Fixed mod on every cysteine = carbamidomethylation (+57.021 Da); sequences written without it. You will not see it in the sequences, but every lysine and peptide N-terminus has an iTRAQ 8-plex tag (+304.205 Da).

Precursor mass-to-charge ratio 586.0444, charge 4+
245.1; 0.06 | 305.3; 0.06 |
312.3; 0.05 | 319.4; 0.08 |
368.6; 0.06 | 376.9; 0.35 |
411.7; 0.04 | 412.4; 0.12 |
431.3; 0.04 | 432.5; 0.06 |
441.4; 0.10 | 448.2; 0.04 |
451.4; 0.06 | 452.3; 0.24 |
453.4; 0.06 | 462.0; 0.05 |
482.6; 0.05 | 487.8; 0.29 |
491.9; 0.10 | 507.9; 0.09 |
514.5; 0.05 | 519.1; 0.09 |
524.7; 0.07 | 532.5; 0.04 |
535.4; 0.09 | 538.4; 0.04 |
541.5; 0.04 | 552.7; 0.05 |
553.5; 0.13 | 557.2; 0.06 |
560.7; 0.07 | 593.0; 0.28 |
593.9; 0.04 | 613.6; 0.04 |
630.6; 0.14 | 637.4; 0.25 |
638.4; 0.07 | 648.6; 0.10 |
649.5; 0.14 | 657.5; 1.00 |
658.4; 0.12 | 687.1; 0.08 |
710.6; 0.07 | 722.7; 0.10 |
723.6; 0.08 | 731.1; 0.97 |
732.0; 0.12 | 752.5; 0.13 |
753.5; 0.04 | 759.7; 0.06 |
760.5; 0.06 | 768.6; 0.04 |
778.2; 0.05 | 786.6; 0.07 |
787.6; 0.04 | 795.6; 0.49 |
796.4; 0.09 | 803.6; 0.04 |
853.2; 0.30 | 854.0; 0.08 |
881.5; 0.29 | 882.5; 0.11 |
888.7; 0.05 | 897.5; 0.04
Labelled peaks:
b4++	376.9
b1	452.3
b1 13C	453.4
y9+++	487.8
y6++	535.4
a2	538.4
y7++ or y12+++	593.0
b3	637.4
b3 13C	638.4
y8-H2O++	648.6
y8++	657.5
y9++	731.1
b4	752.5
b4 13C	753.5
y10++	795.6
y11++	853.2
b5	881.5
b5 13C	882.5
Call: FNADEFEDM[Dioxidation]VAEKR (probable)
Modifications: dioxidation on M9
Formula: C87[13C]14H157N25[15N]2O34S
Theoretical neutral mass: 2340.1517 Da
Precursor mass error: -1.4 ppm
Bonds covered: 6 of 13
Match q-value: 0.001
Measured neutral mass: 2340.148 Da
Residues the ladder does not order: N2-A3, E7-D8, M9-R14

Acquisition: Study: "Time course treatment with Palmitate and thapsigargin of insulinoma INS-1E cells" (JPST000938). Species: Rattus rattus. Proteins digested, iTRAQ 8-plex labelled, pooled, fractionated by liquid chromatography (fractions each run separately), analysed by LC-MS/MS on LTQ Orbitrap Velos. Proteins were subjected to digestion with trypsin. Spectra were acquired by CID fragmentation; the instrument was LTQ Orbitrap Velos. The fragment scans are low resolution (about ±0.5 m/z).